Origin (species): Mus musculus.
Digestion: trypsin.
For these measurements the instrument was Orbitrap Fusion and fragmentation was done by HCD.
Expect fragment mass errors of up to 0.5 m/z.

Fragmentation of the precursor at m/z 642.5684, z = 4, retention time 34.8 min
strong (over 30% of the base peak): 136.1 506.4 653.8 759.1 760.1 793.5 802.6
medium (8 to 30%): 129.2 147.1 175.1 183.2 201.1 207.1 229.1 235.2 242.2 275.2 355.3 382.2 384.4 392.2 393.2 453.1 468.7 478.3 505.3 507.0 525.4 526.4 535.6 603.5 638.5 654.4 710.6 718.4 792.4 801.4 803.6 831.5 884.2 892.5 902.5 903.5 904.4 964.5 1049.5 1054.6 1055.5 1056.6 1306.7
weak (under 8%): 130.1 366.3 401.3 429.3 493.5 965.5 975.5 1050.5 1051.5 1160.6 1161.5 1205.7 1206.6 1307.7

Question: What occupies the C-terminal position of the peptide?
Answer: Lysine, K.

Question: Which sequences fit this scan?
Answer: YQHLSTAYSPITTETQREWQK
Conf.: 99%

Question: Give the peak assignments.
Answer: 129.2 = y1-H2O; 136.1 = immonium Y; 147.1 = y1; 275.2 = y2; 429.3 = b3; 506.4 = y12 3+; 526.4 = b9 2+; 535.6 = y13 3+; 603.5 = y9 2+; 653.8 = y10 2+; 710.6 = y11 2+; 759.1 = y12 2+; 793.5 = y13-H2O 2+; 801.4 = b7; 802.6 = y13 2+; 884.2 = y14 2+; 902.5 = b16-H2O 2+; 964.5 = b8; 965.5 = b8 M+1; 975.5 = y7; 1051.5 = b9; 1205.7 = y9; 1206.6 = y9 M+1; 1306.7 = y10; 1307.7 = y10 M+1